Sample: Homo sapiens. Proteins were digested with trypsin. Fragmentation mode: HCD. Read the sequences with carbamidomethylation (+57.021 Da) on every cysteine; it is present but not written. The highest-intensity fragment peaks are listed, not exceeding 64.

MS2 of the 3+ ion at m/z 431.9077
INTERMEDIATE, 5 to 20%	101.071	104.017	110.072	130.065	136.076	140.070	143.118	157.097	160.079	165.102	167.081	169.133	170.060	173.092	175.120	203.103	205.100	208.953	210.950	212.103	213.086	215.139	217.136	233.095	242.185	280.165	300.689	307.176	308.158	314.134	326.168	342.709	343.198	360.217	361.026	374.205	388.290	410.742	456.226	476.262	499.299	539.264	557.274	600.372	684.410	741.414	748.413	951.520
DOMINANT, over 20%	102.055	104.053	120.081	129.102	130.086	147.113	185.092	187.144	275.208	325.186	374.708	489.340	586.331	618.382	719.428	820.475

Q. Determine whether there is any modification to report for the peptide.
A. Negative.

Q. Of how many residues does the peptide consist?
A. 11 residues.

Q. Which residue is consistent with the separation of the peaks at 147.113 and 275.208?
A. Between the peaks lies a gap of 128.095, matching lysine (K), for which the residue mass is 128.095.

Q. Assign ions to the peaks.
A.
mz,ion
147.113,y1+
275.208,y2+
388.290,y3+
489.340,y4+
618.382,y5+
719.428,y6+
360.217,y6++
820.475,y7+
410.742,y7++
951.520,y8+
476.262,y8++
343.198,b3+
129.102,y1-H2O+
130.086,y1-NH3+
600.372,y5-H2O+
300.689,y5-H2O++
212.103,b2-H2O+
213.086,b2-NH3+
325.186,b3-H2O+
326.168,b3-NH3+
456.226,b4-H2O+
557.274,b5-H2O+
101.071,a1+
185.092,internal TT-H2O
187.144,internal TI-CO
203.103,internal TT
205.100,internal MT-CO
215.139,internal TI
233.095,internal MT
242.185,internal LK
102.055,imm E
104.053,imm M

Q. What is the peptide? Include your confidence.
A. QTIMTTETLKK
Certainty: 99%

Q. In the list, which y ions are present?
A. y1, y2, y3, y4, y5, y6, y7 and y8.

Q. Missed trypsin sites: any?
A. 1 missed: after K10.